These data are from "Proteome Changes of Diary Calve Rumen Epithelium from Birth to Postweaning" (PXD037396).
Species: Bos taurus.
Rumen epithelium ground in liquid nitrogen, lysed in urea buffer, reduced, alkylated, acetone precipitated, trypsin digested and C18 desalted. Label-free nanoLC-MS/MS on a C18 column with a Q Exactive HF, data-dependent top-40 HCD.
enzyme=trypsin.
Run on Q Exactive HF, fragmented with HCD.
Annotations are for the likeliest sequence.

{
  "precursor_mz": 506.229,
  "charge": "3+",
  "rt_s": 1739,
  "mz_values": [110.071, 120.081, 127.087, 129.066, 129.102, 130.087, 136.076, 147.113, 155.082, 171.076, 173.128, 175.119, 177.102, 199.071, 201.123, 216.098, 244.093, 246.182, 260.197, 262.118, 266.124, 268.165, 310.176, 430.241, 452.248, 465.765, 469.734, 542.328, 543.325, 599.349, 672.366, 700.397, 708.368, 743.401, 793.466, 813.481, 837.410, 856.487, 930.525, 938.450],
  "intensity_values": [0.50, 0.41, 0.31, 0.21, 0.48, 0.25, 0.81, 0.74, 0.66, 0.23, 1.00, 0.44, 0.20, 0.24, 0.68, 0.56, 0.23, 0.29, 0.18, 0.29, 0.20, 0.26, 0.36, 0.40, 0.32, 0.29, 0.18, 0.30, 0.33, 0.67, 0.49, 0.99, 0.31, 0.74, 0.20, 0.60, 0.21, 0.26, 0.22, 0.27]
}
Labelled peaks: 175.119 y1 +R | 708.368 y5 | 837.410 y6 +E | 938.450 y7 +T | 469.734 y7^2+ | 244.093 b2 +NE | 216.098 a2 | 120.081 imm. F
Peptide call: NEMGFTEEEFKR
P(correct): 90%
Alternatives: none
Elemental formula: C65H97N17O23S; Monoisotopic mass: 1515.6664 Da; Intensity explained: 16%; Bond coverage: 5 of 11; Neutral mass: 1515.665 Da; Stretches of unproven order: N1-E2, M3-F5, E8-K11
Further peaks fit a co-eluting peptide: GPLAELPSAR/2 at m/z 505.78, with 155.082 b2 | 268.165 b3 | 430.241 y4 | 543.325 y5 | 672.366 y6 | 743.401 y7 | 856.487 y8